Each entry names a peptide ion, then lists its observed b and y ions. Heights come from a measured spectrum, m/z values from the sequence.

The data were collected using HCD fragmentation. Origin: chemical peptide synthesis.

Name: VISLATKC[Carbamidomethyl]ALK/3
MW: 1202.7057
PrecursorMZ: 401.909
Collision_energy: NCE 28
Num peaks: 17
147.113 180 y1
213.160 130 b2
260.197 40 y2
300.192 20 b3
310.183 10 y5++
331.234 30 y3
360.707 50 y6++
396.226 300 y7++
452.768 220 y8++
491.265 130 y4
496.284 999 y9++
552.826 370 y10++
619.360 120 y5
720.407 270 y6
791.444 539 y7
904.528 70 y8
991.560 70 y9

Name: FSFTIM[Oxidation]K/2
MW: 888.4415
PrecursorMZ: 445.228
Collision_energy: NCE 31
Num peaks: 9
147.113 110 y1
235.108 609 b2
294.148 879 y2
328.178 50 y5++
407.232 370 y3
483.224 10 b4
508.280 599 y4
655.348 999 y5
742.380 969 y6

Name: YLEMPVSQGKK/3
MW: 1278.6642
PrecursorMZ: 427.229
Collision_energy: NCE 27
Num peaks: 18
147.113 70 y1
274.164 60 y5++
275.208 20 y2
277.155 230 b2
332.229 110 y3
372.224 999 y7++
406.197 230 b3
437.744 260 y8++
460.288 60 y4
502.266 130 y9++
537.238 130 b4
547.320 619 y5
558.808 170 y10++
634.291 60 b5
646.388 120 y6
743.441 749 y7
874.482 80 y8
1003.524 10 y9

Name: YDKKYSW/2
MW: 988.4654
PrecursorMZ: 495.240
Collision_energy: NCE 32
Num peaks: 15
205.097 989 y1
279.098 360 b2
292.129 599 y2
349.679 30 b5++
356.195 260 y5++
393.195 220 b6++
407.193 160 b3
413.708 500 y6++
455.193 100 y3
535.287 639 b4
583.287 509 y4
698.351 380 b5
711.382 949 y5
785.383 360 b6
826.409 999 y6

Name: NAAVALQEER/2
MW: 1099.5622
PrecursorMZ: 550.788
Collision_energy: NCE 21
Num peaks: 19
175.119 30 y1
186.087 609 b2
257.124 799 b3
304.162 50 y2
356.193 569 b4
373.196 10 y6++
422.730 30 y7++
427.230 180 b5
433.204 90 y3
458.248 100 y8++
493.767 40 y9++
540.314 80 b6
561.263 220 y4
668.373 20 b7
674.347 310 y5
745.384 999 y6
797.415 20 b8
844.452 579 y7
915.489 390 y8

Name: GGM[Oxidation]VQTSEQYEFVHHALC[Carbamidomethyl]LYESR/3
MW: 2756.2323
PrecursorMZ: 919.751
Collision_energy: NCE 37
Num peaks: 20
175.119 170 y1
262.086 999 b3
262.151 310 y2
361.154 120 b4
554.257 80 y4
574.779 100 y9++
643.309 200 y10++
667.341 70 y5
827.372 180 y6
830.899 50 y13++
912.430 100 y14++
940.456 300 y7
1011.493 639 y8
1084.497 160 y17++
1135.021 90 y18++
1148.552 799 y9
1285.611 559 y10
1384.679 200 y11
1531.747 150 y12
1660.790 60 y13

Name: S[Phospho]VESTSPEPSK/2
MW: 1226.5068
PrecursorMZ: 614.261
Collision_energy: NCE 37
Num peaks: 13
147.113 130 y1
234.145 120 y2
267.074 70 b2
279.150 20 y5++
331.198 999 y3
396.117 50 b3
460.240 40 y4
557.293 569 y5
644.325 310 y6
745.373 230 y7
832.405 519 y8
961.447 320 y9
1060.516 20 y10

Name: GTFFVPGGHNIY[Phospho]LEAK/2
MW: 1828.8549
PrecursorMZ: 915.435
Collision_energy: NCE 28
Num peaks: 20
147.113 40 y1
218.150 110 y2
306.145 200 b3
347.193 20 y3
453.213 280 b4
460.277 30 y4
552.282 90 b5
639.798 719 y11++
689.332 110 y12++
703.306 60 y5
762.866 20 y13++
763.377 40 b8
816.390 30 y6
836.400 30 y14++
930.433 50 y7
1067.492 30 y8
1124.514 40 y9
1278.588 999 y11
1377.656 40 y12
1524.725 20 y13

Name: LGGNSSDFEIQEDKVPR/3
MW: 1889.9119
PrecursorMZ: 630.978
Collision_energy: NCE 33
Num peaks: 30
171.113 390 b2
175.119 120 y1
228.134 140 b3
250.171 20 y4++
272.172 879 y2
307.685 40 y5++
342.177 50 b4
371.240 300 y3
429.209 20 b5
436.235 90 y7++
492.777 240 y8++
499.335 490 y4
557.299 130 y9++
614.362 310 y5
630.833 390 y10++
688.346 330 y11++
731.862 390 y12++
743.405 529 y6
775.378 350 y13++
832.400 80 y14++
860.910 180 y15++
871.463 999 y7
889.421 519 y16++
907.379 40 b9
984.547 599 y8
1113.590 410 y9
1260.658 220 y10
1375.685 170 y11
1462.717 110 y12
1549.749 40 y13

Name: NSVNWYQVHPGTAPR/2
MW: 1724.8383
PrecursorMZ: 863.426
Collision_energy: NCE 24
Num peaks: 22
202.082 90 b2
272.172 120 y2
301.151 90 b3
343.209 50 y3
415.194 130 b4
598.331 999 y6
601.273 130 b5
656.333 90 y11++
713.355 270 y12++
735.390 609 y7
762.889 260 y13++
764.336 70 b6
806.405 50 y14++
834.458 230 y8
962.517 270 y9
991.463 100 b8
1125.580 310 y10
1128.522 430 b9
1311.659 150 y11
1383.644 40 b12
1425.702 140 y12
1454.681 50 b13

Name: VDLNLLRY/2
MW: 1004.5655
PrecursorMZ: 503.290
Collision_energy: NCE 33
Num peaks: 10
182.081 270 y1
215.103 410 b2
328.187 70 b3
338.182 200 y2
442.230 60 b4
451.266 360 y3
564.350 470 y4
678.393 999 y5
791.477 969 y6
906.504 969 y7